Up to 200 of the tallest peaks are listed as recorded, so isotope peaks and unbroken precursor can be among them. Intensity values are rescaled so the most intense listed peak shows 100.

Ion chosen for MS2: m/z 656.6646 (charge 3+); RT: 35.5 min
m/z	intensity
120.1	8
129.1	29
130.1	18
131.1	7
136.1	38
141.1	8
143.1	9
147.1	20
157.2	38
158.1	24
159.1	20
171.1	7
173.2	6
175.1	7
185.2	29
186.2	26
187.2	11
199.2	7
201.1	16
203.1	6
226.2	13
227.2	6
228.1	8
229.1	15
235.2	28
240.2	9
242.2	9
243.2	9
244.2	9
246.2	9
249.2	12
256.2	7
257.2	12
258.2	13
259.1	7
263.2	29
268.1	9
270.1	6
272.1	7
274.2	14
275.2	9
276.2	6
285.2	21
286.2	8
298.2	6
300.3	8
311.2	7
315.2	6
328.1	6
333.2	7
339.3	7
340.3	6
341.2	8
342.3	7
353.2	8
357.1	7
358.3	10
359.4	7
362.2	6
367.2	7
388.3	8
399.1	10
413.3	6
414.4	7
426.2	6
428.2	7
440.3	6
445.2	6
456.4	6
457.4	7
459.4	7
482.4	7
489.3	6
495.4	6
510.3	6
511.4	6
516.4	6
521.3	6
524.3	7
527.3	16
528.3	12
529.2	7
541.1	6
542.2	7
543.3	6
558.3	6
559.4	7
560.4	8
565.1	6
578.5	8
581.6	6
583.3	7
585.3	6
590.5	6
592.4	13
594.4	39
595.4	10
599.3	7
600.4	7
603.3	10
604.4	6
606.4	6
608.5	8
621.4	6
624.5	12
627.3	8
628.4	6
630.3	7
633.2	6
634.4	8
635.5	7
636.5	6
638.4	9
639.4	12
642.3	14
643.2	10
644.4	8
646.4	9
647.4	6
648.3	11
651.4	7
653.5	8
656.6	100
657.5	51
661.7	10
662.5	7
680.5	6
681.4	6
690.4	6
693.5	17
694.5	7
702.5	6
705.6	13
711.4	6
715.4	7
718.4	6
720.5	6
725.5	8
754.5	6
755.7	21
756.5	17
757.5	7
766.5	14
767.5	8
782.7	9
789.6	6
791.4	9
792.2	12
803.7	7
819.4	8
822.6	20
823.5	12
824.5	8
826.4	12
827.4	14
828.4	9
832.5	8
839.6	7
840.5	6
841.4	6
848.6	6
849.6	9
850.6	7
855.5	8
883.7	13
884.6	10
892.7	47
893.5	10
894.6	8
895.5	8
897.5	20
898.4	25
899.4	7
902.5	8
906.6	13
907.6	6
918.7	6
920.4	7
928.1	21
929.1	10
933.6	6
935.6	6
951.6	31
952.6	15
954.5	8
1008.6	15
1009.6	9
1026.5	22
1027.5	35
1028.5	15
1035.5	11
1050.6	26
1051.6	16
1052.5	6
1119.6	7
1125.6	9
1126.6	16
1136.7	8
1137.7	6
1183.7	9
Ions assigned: 147.1 y(1); 388.3 y(3); 489.3 y(4); 603.3 y(5); 766.5 y(6); 1008.6 y(8); 1136.7 y(9); 755.7 y(12)++; 892.7 y(15)++; 928.1 y(16)++; 185.2 b(2); 272.1 b(3); 646.4 b(7); 129.1 y(1)-H2O; 157.2 a(2); 791.4 y(13)++ or b(14)++; 136.1 imm(Y); 767.5 y(6) M+1; 1009.6 y(8) M+1; 1137.7 y(9) M+1
Assignment: LASDATSWQNKYNTLQK (confidence 99%)
Modifications: none; Backbone bonds with an ion: 12 of 16; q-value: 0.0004

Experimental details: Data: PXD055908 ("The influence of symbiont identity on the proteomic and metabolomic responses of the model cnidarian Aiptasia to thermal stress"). The sample was obtained from Exaiptasia diaphana. Sample details: material: host tissue fraction (symbionts removed). Cleaved with trypsin. Data were collected with HCD fragmentation on Orbitrap Fusion Lumos. Expect fragment mass errors of up to 0.5 m/z.